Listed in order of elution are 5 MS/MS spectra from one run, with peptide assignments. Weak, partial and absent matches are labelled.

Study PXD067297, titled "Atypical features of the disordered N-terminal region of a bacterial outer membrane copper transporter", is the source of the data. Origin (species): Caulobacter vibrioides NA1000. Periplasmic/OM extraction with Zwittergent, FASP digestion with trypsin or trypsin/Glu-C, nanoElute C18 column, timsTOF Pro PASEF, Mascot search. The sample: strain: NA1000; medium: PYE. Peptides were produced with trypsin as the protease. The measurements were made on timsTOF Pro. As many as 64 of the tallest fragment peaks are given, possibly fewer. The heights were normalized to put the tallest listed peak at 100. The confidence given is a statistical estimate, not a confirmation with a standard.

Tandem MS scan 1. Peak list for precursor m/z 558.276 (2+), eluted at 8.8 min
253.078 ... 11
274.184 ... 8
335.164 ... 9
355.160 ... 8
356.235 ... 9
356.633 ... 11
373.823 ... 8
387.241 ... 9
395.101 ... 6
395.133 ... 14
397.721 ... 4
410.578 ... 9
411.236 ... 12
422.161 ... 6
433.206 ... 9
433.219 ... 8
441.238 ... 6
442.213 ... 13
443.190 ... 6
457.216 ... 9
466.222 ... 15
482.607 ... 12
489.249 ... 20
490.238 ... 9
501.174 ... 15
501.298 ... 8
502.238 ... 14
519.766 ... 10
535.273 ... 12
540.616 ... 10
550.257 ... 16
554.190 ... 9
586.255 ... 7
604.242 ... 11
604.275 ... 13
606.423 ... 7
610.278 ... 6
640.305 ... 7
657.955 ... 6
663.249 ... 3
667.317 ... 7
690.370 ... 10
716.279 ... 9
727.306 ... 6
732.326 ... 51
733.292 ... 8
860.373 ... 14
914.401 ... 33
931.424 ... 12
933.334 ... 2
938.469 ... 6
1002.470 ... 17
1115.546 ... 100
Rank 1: IAAQQDGQER, confident
Mods: none; Chemical formula: C44H74N16O18; Bond coverage: 6 of 9
Fragment assignments:
253.078 ... 11 = unassigned
274.184 ... 8 = unassigned
335.164 ... 9 = unassigned
355.160 ... 8 = unassigned
356.235 ... 9 = unassigned
356.633 ... 11 = unassigned
373.823 ... 8 = unassigned
387.241 ... 9 = unassigned
395.101 ... 6 = unassigned
395.133 ... 14 = unassigned
397.721 ... 4 = unassigned
410.578 ... 9 = unassigned
411.236 ... 12 = unassigned
422.161 ... 6 = unassigned
433.206 ... 9 = unassigned
433.219 ... 8 = unassigned
441.238 ... 6 = unassigned
442.213 ... 13 = unassigned
443.190 ... 6 = internal AQQD
457.216 ... 9 = y8-H2O++
466.222 ... 15 = y8++
482.607 ... 12 = unassigned
489.249 ... 20 = y4
490.238 ... 9 = unassigned
501.174 ... 15 = unassigned
501.298 ... 8 = unassigned
502.238 ... 14 = unassigned
519.766 ... 10 = unassigned
535.273 ... 12 = unassigned
540.616 ... 10 = unassigned
550.257 ... 16 = unassigned
554.190 ... 9 = unassigned
586.255 ... 7 = y5-H2O
604.242 ... 11 = unassigned
604.275 ... 13 = y5
606.423 ... 7 = unassigned
610.278 ... 6 = b6-NH3
640.305 ... 7 = unassigned
657.955 ... 6 = unassigned
663.249 ... 3 = unassigned
667.317 ... 7 = b7-NH3
690.370 ... 10 = unassigned
716.279 ... 9 = unassigned
727.306 ... 6 = unassigned
732.326 ... 51 = y6
733.292 ... 8 = unassigned
860.373 ... 14 = y7
914.401 ... 33 = y8-NH3
931.424 ... 12 = y8
933.334 ... 2 = unassigned
938.469 ... 6 = unassigned
1002.470 ... 17 = y9
1115.546 ... 100 = unassigned

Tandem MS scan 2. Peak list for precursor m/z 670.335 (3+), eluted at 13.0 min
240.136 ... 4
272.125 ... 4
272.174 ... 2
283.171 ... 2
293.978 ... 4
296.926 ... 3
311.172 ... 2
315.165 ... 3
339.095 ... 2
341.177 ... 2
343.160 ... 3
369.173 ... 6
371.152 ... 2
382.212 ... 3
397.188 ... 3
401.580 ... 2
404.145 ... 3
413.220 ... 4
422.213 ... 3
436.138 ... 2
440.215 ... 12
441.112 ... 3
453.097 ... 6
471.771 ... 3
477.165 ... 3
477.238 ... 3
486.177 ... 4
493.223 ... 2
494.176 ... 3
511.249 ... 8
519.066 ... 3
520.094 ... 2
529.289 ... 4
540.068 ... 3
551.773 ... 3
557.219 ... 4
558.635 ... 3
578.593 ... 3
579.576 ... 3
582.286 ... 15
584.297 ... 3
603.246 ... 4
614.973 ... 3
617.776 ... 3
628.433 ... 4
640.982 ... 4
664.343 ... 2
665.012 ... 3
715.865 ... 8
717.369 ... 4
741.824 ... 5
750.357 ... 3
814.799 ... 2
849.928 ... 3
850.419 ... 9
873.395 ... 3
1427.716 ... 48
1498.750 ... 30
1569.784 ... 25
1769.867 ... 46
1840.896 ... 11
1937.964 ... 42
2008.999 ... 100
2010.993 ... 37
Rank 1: APAAEAAPASDDGEEVKKPR, confident
Mods: none; Chemical formula: C84H137N25O32; Bond coverage: 10 of 19
Fragment assignments:
240.136 ... 4 = b3
272.125 ... 4 = internal AAE
272.174 ... 2 = y2
283.171 ... 2 = unassigned
293.978 ... 4 = unassigned
296.926 ... 3 = unassigned
311.172 ... 2 = b4
315.165 ... 3 = unassigned
339.095 ... 2 = unassigned
341.177 ... 2 = unassigned
343.160 ... 3 = internal AAEA
369.173 ... 6 = unassigned
371.152 ... 2 = unassigned
382.212 ... 3 = unassigned
397.188 ... 3 = unassigned
401.580 ... 2 = unassigned
404.145 ... 3 = unassigned
413.220 ... 4 = unassigned
422.213 ... 3 = unassigned
436.138 ... 2 = unassigned
440.215 ... 12 = b5
441.112 ... 3 = unassigned
453.097 ... 6 = unassigned
471.771 ... 3 = y8++
477.165 ... 3 = unassigned
477.238 ... 3 = unassigned
486.177 ... 4 = unassigned
493.223 ... 2 = unassigned
494.176 ... 3 = unassigned
511.249 ... 8 = b6
519.066 ... 3 = unassigned
520.094 ... 2 = unassigned
529.289 ... 4 = y9++
540.068 ... 3 = unassigned
551.773 ... 3 = unassigned
557.219 ... 4 = unassigned
558.635 ... 3 = unassigned
578.593 ... 3 = unassigned
579.576 ... 3 = unassigned
582.286 ... 15 = b7
584.297 ... 3 = unassigned
603.246 ... 4 = unassigned
614.973 ... 3 = unassigned
617.776 ... 3 = unassigned
628.433 ... 4 = unassigned
640.982 ... 4 = unassigned
664.343 ... 2 = precursor-H2O+++
665.012 ... 3 = unassigned
715.865 ... 8 = unassigned
717.369 ... 4 = unassigned
741.824 ... 5 = unassigned
750.357 ... 3 = unassigned
814.799 ... 2 = unassigned
849.928 ... 3 = y16++
850.419 ... 9 = unassigned
873.395 ... 3 = unassigned
1427.716 ... 48 = y13
1498.750 ... 30 = y14
1569.784 ... 25 = y15
1769.867 ... 46 = y17
1840.896 ... 11 = y18
1937.964 ... 42 = y19
2008.999 ... 100 = precursor
2010.993 ... 37 = unassigned

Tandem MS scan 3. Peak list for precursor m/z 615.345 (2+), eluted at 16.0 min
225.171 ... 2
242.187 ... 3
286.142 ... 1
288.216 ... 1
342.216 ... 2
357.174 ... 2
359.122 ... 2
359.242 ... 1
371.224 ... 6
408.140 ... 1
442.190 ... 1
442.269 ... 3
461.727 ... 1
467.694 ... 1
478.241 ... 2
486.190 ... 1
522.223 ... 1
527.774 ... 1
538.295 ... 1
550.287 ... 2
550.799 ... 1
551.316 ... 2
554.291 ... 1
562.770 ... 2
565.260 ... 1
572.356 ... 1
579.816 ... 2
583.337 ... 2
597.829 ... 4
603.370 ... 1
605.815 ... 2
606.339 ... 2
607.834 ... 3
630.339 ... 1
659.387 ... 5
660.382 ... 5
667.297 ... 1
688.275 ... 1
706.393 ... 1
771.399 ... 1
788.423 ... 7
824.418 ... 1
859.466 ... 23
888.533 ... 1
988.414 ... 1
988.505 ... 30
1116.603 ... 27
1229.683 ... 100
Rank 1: LKEAESNVAIR, confident
Mods: none; Chemical formula: C52H92N16O18; Bond coverage: 7 of 10
Fragment assignments:
225.171 ... 2 = unassigned
242.187 ... 3 = b2
286.142 ... 1 = unassigned
288.216 ... 1 = unassigned
342.216 ... 2 = y3-NH3
357.174 ... 2 = unassigned
359.122 ... 2 = unassigned
359.242 ... 1 = y3
371.224 ... 6 = b3
408.140 ... 1 = unassigned
442.190 ... 1 = unassigned
442.269 ... 3 = b4
461.727 ... 1 = unassigned
467.694 ... 1 = unassigned
478.241 ... 2 = unassigned
486.190 ... 1 = unassigned
522.223 ... 1 = unassigned
527.774 ... 1 = unassigned
538.295 ... 1 = unassigned
550.287 ... 2 = y10-NH3++
550.799 ... 1 = unassigned
551.316 ... 2 = unassigned
554.291 ... 1 = b5-NH3
562.770 ... 2 = unassigned
565.260 ... 1 = unassigned
572.356 ... 1 = y5
579.816 ... 2 = unassigned
583.337 ... 2 = unassigned
597.829 ... 4 = unassigned
603.370 ... 1 = unassigned
605.815 ... 2 = unassigned
606.339 ... 2 = precursor-H2O++
607.834 ... 3 = unassigned
630.339 ... 1 = unassigned
659.387 ... 5 = y6
660.382 ... 5 = unassigned
667.297 ... 1 = unassigned
688.275 ... 1 = unassigned
706.393 ... 1 = unassigned
771.399 ... 1 = y7-NH3
788.423 ... 7 = y7
824.418 ... 1 = unassigned
859.466 ... 23 = y8
888.533 ... 1 = unassigned
988.414 ... 1 = unassigned
988.505 ... 30 = y9
1116.603 ... 27 = y10
1229.683 ... 100 = precursor

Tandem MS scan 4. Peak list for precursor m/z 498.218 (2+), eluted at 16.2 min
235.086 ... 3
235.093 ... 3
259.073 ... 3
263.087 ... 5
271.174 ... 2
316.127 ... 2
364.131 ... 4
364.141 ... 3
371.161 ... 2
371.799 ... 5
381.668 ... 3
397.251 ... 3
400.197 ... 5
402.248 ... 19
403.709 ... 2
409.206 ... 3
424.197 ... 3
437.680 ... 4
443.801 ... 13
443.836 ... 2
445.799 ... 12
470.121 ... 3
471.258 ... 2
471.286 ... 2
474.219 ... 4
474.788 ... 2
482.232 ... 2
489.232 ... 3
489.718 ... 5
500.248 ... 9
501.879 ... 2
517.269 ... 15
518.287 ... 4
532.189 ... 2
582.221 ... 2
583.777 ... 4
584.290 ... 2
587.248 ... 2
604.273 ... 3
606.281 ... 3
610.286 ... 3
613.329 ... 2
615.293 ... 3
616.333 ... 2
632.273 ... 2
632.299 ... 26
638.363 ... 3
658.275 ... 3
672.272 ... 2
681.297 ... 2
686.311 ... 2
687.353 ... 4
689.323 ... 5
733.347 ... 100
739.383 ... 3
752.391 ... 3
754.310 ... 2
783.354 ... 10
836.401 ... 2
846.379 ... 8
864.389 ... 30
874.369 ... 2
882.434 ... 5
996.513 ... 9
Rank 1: MMTDN[+0.9840]NIR, fairly confident
Mods: deamidation on N5; Chemical formula: C38H66N12O15S2; Bond coverage: 5 of 7
Fragment assignments:
235.086 ... 3 = unassigned
235.093 ... 3 = a2
259.073 ... 3 = unassigned
263.087 ... 5 = b2
271.174 ... 2 = y2-NH3
316.127 ... 2 = unassigned
364.131 ... 4 = unassigned
364.141 ... 3 = b3
371.161 ... 2 = unassigned
371.799 ... 5 = unassigned
381.668 ... 3 = unassigned
397.251 ... 3 = unassigned
400.197 ... 5 = unassigned
402.248 ... 19 = y3
403.709 ... 2 = unassigned
409.206 ... 3 = unassigned
424.197 ... 3 = unassigned
437.680 ... 4 = unassigned
443.801 ... 13 = unassigned
443.836 ... 2 = unassigned
445.799 ... 12 = unassigned
470.121 ... 3 = unassigned
471.258 ... 2 = unassigned
471.286 ... 2 = unassigned
474.219 ... 4 = unassigned
474.788 ... 2 = unassigned
482.232 ... 2 = unassigned
489.232 ... 3 = unassigned
489.718 ... 5 = unassigned
500.248 ... 9 = y4-NH3
501.879 ... 2 = unassigned
517.269 ... 15 = y4
518.287 ... 4 = unassigned
532.189 ... 2 = unassigned
582.221 ... 2 = unassigned
583.777 ... 4 = unassigned
584.290 ... 2 = unassigned
587.248 ... 2 = unassigned
604.273 ... 3 = unassigned
606.281 ... 3 = unassigned
610.286 ... 3 = unassigned
613.329 ... 2 = unassigned
615.293 ... 3 = unassigned
616.333 ... 2 = unassigned
632.273 ... 2 = unassigned
632.299 ... 26 = y5
638.363 ... 3 = unassigned
658.275 ... 3 = unassigned
672.272 ... 2 = unassigned
681.297 ... 2 = unassigned
686.311 ... 2 = unassigned
687.353 ... 4 = unassigned
689.323 ... 5 = unassigned
733.347 ... 100 = y6
739.383 ... 3 = unassigned
752.391 ... 3 = unassigned
754.310 ... 2 = unassigned
783.354 ... 10 = unassigned
836.401 ... 2 = unassigned
846.379 ... 8 = y7-H2O
864.389 ... 30 = y7
874.369 ... 2 = unassigned
882.434 ... 5 = unassigned
996.513 ... 9 = unassigned

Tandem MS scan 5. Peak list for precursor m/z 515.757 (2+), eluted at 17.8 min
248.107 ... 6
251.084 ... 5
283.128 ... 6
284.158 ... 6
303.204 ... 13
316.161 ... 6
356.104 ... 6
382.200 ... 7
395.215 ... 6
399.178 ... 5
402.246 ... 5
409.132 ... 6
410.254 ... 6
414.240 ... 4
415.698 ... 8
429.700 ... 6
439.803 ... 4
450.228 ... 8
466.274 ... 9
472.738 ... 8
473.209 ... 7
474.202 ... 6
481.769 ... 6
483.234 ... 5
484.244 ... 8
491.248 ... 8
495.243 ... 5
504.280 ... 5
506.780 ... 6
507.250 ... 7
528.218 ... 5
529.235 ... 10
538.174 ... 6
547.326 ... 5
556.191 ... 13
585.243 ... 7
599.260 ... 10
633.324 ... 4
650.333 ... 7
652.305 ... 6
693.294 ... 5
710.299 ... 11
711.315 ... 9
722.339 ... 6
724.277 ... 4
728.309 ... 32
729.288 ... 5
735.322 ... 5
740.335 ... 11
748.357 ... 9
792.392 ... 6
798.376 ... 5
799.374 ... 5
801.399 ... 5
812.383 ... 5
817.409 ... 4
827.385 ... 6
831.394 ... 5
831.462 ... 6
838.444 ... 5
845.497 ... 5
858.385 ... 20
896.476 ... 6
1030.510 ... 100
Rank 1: unassigned